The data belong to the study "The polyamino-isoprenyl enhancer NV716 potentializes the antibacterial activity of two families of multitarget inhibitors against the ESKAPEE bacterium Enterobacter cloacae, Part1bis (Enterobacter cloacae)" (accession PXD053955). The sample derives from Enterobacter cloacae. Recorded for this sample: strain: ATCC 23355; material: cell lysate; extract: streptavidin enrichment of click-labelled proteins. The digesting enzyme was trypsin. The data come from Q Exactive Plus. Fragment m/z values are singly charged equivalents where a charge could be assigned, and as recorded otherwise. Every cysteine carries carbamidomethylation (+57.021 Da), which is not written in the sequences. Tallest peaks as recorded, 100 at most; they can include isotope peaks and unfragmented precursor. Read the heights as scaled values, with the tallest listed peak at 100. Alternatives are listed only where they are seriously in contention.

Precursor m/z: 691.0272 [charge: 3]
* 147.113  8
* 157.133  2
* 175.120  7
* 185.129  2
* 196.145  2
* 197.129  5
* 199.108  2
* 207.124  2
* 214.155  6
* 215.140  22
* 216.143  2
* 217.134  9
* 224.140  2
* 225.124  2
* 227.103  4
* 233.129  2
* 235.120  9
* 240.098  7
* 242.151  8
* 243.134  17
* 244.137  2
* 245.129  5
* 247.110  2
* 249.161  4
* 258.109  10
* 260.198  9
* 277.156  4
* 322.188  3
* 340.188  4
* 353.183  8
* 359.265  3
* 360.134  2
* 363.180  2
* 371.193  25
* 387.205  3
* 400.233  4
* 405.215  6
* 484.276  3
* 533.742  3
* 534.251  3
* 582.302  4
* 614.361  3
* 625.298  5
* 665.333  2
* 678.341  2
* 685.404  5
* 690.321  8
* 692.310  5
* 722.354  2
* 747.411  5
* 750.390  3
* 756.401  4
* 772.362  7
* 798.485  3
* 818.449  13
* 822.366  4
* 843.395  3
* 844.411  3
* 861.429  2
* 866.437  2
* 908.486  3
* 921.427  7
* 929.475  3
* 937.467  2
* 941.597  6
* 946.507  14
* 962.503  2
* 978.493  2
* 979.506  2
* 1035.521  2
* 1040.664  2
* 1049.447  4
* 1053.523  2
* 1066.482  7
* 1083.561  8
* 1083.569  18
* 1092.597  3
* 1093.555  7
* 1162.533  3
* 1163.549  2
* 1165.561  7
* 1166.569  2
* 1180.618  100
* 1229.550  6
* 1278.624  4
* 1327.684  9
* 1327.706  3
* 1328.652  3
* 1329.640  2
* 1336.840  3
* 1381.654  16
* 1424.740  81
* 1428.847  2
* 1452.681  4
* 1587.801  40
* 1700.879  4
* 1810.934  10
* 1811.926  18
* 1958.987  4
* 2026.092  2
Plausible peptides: {"IEQLYPFPHQAMQEVLK": "firm"}
PTMs: none; Monoisotopic mass: 2070.0608 Da; Precursor error: -0.5 ppm; Intensity explained: 67%; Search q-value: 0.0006
Matched peaks: 147.113 -> y1 | 207.124 -> int(PH-28) | 214.155 -> int(QL-28) | 215.140 -> a2 | 216.143 -> a2 M+1 | 217.134 -> int(PF-28) | 225.124 -> b2-18 | 235.120 -> int(PH) | 240.098 -> int(EQ-18) | 242.151 -> int(QL) | 243.134 -> b2 | 244.137 -> b2 M+1 | 245.129 -> int(PF) | 249.161 -> int(LY-28) | 258.109 -> int(EQ) | 260.198 -> y2 | 277.156 -> int(LY) | 353.183 -> b3-18 | 359.265 -> y3 | 363.180 -> int(PHQ) | 371.193 -> b3 | 405.215 -> int(QLY) | 484.276 -> b4 | 582.302 -> y10-17^2+ | 678.341 -> int(PFPHQA) | 747.411 -> y6 | 818.449 -> y7 | 929.475 -> y8-17 | 946.507 -> y8 | 979.506 -> y16^2+ | 1083.561 -> y9 | 1180.618 -> y10 | 1327.684 -> y11 | 1424.740 -> y12 | 1587.801 -> y13 | 1700.879 -> y14 | 1810.934 -> y15-18 | 1811.926 -> y15-17